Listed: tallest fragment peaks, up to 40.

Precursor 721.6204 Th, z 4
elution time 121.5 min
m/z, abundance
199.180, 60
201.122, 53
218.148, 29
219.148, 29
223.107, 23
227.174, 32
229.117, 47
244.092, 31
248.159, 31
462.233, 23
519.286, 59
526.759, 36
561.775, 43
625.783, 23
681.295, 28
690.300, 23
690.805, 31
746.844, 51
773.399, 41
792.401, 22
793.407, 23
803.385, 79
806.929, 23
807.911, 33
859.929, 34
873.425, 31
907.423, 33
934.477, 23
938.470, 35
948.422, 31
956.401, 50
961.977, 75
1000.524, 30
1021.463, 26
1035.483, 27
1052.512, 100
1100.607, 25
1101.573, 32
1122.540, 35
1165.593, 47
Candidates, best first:
1) FVIHPETNNLILIETDHNAYTEATK | highly likely
Elemental formula: C129H199N33O42
Monoisotopic mass: 2882.4450 Da
Precursor error: +2.6 ppm
Protein: Splicing factor 3B subunit 3 (SF3B3, A0A671VBP0)
Species: Sparus aurata
Measured neutral mass: 2882.452 Da
Order taken from the database: F1-N8, T15-A23, T24-K25
Identified fragments: {"y2": 248.159, "y11^2": 625.783, "y12^2": 690.300, "y13^2": 746.844, "y14^2": 803.385, "y15^2": 859.929, "b8": 938.470, "b9": 1052.512, "b9^2": 526.759, "b10": 1165.593, "y12-H2O^2": 681.295, "b9-NH3": 1035.483, "a2": 219.148, "y12^2 13C": 690.805}

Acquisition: Taxonomy: Sparus aurata. The sample: material: skin mucus; treatment: repeated net-handling. Proteolysis was carried out with trypsin. Instrument used: Q Exactive.